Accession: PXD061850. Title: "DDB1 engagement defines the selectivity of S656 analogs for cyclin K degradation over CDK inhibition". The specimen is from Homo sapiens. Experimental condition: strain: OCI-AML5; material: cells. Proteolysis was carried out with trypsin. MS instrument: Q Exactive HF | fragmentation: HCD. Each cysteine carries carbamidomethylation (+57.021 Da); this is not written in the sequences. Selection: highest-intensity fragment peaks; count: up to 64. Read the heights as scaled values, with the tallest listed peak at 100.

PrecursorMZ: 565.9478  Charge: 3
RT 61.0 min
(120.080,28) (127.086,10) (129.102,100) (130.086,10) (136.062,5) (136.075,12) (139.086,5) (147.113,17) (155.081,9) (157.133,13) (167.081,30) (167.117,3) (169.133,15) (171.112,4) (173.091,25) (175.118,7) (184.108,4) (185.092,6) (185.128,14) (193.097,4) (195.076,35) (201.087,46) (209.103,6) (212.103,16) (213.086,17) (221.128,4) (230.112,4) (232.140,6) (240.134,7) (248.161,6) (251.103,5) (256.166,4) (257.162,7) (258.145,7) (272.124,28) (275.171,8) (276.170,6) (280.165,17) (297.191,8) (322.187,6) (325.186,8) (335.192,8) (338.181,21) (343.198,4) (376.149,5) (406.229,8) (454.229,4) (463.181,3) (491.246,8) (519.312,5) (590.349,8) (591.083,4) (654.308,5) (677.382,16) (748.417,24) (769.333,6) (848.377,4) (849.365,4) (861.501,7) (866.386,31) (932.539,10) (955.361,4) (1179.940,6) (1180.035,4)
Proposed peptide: [Delta:H(2)C(2)]-QGLETFKPDYSEQK
Assignment confidence: 90%
Theoretical neutral mass: 1694.8152 Da | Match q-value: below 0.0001 | Protein: FMR1-interacting protein NUFIP2 (NUFIP2, Q7Z417) | Location: 256-269 | Observed mass: 1694.822 Da
Peak annotations:
- y1-H2O+, 129.102
- b2-NH3+, 195.076
- y7+, 866.386
- imm(F), 120.080
- y1+, 147.113
- b2+, 212.103
- imm(Y), 136.075
- a1+, 127.086
- y1-NH3+, 130.086
- b1+, 155.081
- b3+, 325.186
- a3+, 297.191
- y4+, 491.246
- y2+, 275.171
- y2-NH3+, 258.145
- y2-H2O+, 257.162
- y6+, 769.333
- y5+, 654.308
- int(PDY), 376.149
- b4+, 454.229
- a2+, 184.108
- y7-NH3+, 849.365
- y7-H2O+, 848.377
- int(PDYS), 463.181